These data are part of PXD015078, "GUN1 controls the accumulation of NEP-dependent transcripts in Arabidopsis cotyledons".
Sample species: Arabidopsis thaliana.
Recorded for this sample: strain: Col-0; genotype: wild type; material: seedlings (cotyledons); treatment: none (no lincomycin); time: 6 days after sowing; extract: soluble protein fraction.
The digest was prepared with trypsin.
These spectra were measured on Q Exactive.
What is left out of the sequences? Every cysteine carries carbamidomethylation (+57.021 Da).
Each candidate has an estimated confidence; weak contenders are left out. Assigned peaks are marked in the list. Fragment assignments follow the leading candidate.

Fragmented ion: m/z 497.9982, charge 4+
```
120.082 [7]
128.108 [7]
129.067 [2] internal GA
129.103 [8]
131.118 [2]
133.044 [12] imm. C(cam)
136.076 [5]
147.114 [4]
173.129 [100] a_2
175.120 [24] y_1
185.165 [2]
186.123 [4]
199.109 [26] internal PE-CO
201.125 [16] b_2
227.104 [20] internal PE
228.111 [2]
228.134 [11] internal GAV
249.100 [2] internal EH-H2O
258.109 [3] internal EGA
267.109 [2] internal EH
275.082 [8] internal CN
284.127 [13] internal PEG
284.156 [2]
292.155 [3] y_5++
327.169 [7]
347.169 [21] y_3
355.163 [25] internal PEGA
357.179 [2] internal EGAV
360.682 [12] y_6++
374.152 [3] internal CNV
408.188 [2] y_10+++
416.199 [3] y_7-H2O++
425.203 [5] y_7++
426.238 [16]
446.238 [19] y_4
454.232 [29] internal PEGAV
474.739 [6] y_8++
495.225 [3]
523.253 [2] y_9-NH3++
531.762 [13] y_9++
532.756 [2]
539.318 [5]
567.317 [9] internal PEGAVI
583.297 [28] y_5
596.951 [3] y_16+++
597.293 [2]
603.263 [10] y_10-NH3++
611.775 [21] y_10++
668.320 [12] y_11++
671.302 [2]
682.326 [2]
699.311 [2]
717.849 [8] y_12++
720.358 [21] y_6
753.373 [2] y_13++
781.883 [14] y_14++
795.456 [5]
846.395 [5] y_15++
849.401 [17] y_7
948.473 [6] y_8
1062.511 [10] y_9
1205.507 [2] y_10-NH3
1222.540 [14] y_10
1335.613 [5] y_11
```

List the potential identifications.
1) SIPEGAVICNVEHHVGDR	99%

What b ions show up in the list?
b2.

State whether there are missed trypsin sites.
No missed sites.